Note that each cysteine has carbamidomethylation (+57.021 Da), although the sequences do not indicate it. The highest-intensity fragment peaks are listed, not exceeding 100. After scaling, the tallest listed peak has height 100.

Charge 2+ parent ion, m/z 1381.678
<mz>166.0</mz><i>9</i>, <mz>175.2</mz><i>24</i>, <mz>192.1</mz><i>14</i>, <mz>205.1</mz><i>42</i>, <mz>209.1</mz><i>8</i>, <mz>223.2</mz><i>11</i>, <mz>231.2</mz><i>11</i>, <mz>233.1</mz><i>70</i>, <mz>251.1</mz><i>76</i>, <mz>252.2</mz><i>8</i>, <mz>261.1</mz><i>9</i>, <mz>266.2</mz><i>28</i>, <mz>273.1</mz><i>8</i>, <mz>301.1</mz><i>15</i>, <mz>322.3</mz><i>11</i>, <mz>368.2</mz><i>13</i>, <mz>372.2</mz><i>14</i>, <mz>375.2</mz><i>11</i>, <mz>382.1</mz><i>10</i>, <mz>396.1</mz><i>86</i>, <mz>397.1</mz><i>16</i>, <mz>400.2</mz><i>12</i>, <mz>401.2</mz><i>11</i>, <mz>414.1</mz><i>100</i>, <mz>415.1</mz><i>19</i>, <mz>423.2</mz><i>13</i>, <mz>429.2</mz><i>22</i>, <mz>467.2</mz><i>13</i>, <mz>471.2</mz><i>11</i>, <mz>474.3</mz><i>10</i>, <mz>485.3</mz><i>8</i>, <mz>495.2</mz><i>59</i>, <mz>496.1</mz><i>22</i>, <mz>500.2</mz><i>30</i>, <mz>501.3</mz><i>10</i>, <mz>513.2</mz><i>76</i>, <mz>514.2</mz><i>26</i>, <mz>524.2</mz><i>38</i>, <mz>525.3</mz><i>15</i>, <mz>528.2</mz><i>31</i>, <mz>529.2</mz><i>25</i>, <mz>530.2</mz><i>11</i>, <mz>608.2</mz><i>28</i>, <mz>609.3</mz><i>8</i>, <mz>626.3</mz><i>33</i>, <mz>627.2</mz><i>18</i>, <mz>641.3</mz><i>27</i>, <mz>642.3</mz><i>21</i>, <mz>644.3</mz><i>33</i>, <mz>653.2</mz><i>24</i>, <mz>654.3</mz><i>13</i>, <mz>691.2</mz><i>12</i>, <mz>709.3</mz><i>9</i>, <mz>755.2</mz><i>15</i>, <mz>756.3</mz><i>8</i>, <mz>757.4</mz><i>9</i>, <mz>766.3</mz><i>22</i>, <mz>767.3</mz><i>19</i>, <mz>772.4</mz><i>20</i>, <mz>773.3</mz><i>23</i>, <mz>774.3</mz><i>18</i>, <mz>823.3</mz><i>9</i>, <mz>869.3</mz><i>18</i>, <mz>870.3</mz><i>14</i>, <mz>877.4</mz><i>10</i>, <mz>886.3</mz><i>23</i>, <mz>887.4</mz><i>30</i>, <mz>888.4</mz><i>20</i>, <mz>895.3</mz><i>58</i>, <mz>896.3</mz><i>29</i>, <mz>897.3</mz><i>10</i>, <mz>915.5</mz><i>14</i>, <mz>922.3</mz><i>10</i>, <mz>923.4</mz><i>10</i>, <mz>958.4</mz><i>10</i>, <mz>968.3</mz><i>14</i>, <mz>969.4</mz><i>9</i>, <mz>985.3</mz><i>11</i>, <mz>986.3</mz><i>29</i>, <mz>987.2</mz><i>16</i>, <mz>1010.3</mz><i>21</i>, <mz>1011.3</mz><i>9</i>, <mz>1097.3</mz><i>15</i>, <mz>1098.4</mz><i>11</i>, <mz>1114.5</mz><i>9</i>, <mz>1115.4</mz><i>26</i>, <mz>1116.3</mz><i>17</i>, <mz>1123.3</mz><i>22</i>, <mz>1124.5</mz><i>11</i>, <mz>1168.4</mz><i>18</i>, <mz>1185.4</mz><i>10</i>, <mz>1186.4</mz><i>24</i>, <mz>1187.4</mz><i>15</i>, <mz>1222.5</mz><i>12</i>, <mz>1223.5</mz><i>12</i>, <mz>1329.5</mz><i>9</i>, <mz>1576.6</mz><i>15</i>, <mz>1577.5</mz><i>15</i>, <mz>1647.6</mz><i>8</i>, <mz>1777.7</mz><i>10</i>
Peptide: (ac)-AHYVLM(ox)NVEAPQEVIDELETTFR
P(correct): 0.90
Mods: acetylation on the N-terminus and oxidation on M6
Molecular formula: C122H188N30O41S
Calculated mass: 2761.3269 Da
Cleavages seen: 16 of 22
Neutral mass: 2761.341 Da
Stretches of unproven order: A1-H2, V8-E9, P11-E13, V14-I15, T21-F22
What each peak is: 175.2 -> y1, 233.1 -> b2-H2O, 251.1 -> b2, 396.1 -> b3-H2O, 397.1 -> b3-H2O isotope, 414.1 -> b3, 415.1 -> b3 isotope, 423.2 -> y3, 495.2 -> b4-H2O, 496.1 -> b4-H2O isotope, 513.2 -> b4, 514.2 -> b4 isotope, 524.2 -> y4, 525.3 -> y4 isotope, 608.2 -> b5-H2O, 609.3 -> b5-H2O isotope, 626.3 -> b5, 653.2 -> y5, 654.3 -> y5 isotope, 755.2 -> b6-H2O, 756.3 -> b6-H2O isotope, 766.3 -> y6, 773.3 -> b6, 869.3 -> b7-H2O, 877.4 -> y7-H2O, 887.4 -> b7, 888.4 -> b7 isotope, 895.3 -> y7, 896.3 -> y7 isotope, 958.4 -> a8, 968.3 -> b8-H2O, 1010.3 -> y8, 1011.3 -> y8 isotope, 1115.4 -> b9, 1116.3 -> b9 isotope, 1186.4 -> b10, 1187.4 -> b10 isotope, 1222.5 -> y10, 1576.6 -> y13, 1577.5 -> y13 isotope, 1647.6 -> y14

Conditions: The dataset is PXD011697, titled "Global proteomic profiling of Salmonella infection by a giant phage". Derived from Salmonella phage SPN3US. Sample conditions: material: cells; medium: M9CA medium with glucose. enzyme=trypsin. For these measurements the instrument was Orbitrap Fusion Lumos. Expect fragment mass errors of up to 0.5 m/z.